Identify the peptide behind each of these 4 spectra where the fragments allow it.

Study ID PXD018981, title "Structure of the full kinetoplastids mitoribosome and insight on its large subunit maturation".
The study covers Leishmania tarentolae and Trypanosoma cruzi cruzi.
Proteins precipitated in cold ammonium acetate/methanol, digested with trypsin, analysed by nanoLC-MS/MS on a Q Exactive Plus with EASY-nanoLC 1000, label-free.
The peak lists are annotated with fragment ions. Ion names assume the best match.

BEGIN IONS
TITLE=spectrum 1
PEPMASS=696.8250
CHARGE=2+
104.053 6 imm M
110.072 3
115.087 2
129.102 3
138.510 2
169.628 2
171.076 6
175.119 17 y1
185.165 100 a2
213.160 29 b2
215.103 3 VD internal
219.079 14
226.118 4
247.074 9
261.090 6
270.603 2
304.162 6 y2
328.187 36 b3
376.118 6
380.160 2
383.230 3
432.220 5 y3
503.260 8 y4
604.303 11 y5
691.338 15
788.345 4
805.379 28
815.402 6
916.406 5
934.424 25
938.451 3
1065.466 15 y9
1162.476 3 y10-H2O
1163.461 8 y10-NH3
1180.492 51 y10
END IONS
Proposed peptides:
#1 LVDM[Oxidation]ENATAQER (0.99)
Bonds covered: 7 of 11
Measured neutral mass: 1391.635 Da

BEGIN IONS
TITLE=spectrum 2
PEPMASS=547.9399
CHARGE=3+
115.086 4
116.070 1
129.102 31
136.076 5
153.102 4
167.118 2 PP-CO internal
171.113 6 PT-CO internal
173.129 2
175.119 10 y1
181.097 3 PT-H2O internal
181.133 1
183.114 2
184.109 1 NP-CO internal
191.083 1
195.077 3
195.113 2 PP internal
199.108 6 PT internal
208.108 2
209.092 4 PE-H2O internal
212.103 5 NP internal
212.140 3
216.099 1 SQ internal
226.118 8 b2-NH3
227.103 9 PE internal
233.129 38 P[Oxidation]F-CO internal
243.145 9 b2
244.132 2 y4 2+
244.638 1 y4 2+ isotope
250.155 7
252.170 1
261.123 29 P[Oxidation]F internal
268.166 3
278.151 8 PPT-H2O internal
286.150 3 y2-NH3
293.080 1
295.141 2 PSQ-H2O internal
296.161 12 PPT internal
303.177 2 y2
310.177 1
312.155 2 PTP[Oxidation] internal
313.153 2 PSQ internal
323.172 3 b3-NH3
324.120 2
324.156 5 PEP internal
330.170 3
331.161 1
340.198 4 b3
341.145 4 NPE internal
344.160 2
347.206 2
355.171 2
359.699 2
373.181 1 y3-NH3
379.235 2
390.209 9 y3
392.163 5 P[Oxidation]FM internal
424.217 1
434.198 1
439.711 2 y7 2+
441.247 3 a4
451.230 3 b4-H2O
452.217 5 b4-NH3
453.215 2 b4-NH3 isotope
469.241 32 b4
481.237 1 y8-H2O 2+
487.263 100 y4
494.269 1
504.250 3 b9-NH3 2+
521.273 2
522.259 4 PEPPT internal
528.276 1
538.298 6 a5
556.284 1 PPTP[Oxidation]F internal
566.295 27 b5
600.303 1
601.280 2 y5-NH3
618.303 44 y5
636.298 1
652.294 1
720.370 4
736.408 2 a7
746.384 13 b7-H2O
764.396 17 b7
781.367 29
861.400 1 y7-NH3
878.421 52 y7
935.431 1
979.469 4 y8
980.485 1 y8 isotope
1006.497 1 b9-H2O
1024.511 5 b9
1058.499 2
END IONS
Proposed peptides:
#1 KNPEPPTP[Oxidation]FMPSQR (0.55)
#2 KNPEPPTPFM[Oxidation]PSQR (0.45)
Too few site-determining ions to place the modification firmly.
Measured neutral mass: 1640.798 Da

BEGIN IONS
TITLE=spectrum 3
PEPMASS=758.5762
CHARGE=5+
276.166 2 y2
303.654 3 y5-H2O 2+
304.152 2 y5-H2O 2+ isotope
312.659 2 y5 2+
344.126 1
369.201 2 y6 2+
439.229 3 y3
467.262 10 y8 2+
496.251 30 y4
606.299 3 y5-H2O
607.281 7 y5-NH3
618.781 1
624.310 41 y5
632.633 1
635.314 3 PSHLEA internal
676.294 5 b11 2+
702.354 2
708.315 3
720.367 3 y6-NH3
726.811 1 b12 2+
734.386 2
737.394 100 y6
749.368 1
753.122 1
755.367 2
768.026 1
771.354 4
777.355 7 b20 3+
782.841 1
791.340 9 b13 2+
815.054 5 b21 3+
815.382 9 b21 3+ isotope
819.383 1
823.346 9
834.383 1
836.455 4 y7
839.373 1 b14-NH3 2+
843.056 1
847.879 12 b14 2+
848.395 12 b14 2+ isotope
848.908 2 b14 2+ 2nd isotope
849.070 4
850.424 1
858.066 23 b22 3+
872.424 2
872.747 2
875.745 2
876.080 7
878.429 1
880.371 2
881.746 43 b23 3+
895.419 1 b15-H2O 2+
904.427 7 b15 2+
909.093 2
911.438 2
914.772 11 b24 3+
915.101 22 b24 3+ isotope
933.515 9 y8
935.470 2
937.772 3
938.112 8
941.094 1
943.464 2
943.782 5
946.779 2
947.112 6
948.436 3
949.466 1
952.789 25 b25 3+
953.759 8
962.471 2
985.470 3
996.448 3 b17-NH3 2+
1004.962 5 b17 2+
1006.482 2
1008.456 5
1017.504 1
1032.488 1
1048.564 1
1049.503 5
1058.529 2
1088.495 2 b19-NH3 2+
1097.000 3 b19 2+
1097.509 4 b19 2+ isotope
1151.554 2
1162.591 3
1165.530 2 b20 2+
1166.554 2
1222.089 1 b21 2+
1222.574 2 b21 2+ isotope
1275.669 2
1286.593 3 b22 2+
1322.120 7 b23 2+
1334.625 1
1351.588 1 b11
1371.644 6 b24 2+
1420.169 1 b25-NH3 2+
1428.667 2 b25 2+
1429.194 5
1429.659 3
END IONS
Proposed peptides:
#1 TM[Oxidation]TM[Oxidation]RNGK[Acetyl]PMETELLSNPSHLEAVNPVLQGYTR (0.40)
#2 [Acetyl]-TMTM[Oxidation]RNGKPM[Oxidation]ETELLSNPSHLEAVNPVLQGYTR (0.25)
#3 [Acetyl]-TM[Oxidation]TM[Oxidation]RNGKPMETELLSNPSHLEAVNPVLQGYTR (0.15)
#4 [Acetyl]-TM[Oxidation]TMRNGKPM[Oxidation]ETELLSNPSHLEAVNPVLQGYTR (0.15)
Too few site-determining ions to place the modification firmly.
Measured neutral mass: 3787.845 Da

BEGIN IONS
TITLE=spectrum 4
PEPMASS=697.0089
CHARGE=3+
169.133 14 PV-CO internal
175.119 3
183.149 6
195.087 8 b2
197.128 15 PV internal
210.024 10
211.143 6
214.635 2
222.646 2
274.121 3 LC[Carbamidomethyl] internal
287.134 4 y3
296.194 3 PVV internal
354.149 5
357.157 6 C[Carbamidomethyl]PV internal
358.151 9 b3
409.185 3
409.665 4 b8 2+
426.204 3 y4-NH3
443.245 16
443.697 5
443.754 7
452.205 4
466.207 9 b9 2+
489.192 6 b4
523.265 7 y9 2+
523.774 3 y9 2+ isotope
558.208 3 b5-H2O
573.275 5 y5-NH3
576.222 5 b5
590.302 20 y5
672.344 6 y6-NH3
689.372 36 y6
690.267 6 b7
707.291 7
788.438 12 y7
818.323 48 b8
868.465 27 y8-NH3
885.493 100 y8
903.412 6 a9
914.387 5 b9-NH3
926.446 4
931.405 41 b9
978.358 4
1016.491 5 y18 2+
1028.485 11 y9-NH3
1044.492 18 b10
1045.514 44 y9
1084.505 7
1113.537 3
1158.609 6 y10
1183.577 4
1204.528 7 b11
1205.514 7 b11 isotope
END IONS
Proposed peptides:
#1 GHYMSGGQLLC[Carbamidomethyl]PVVFRGPN (0.99)
Bonds covered: 14 of 18
Measured neutral mass: 2088.005 Da